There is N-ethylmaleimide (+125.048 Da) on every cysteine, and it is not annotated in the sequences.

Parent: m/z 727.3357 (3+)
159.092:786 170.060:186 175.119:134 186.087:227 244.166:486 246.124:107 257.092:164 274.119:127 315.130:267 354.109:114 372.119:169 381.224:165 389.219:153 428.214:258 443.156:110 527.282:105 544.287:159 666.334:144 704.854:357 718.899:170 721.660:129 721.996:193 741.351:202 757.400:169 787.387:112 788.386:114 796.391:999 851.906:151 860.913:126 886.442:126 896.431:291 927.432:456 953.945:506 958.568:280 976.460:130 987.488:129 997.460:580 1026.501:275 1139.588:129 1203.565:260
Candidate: WSDAEPYKSETENVYHPK (prob. 0.99)
Modifications: none
Monoisotopic mass: 2178.9858 Da
Mass error: -0.2 ppm
Matched intensity: 61%
Backbone bonds with an ion: 13 of 17
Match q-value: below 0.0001
Observed mass: 2178.985 Da
Residues whose order the peaks leave open: P6-Y7, S9-E10, N13-V14, P17-K18
Ion assignments: 159.092 immonium W, 244.166 y2, 246.124 a2, 274.119 b2, 381.224 y3, 389.219 PYK internal, 544.287 y4, 666.334 y11^2+, 721.660 prec-NH3^3+, 721.996 prec-NH3^3+ isotope, 757.400 y6, 787.387 y13-H2O^2+, 796.391 y13^2+, 851.906 y14-H2O^2+, 860.913 y14^2+, 886.442 y7, 896.431 y15^2+, 953.945 y16^2+, 987.488 y8, 997.460 y17^2+, 1203.565 y10

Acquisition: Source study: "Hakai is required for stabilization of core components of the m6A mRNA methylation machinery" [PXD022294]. This one is from Drosophila melanogaster. Sample details: strain: S2R+; material: cells; genotype: control knockdown (lacZ dsRNA). The protease here was trypsin. Fragment spectra were generated by HCD and measured on Q Exactive Plus.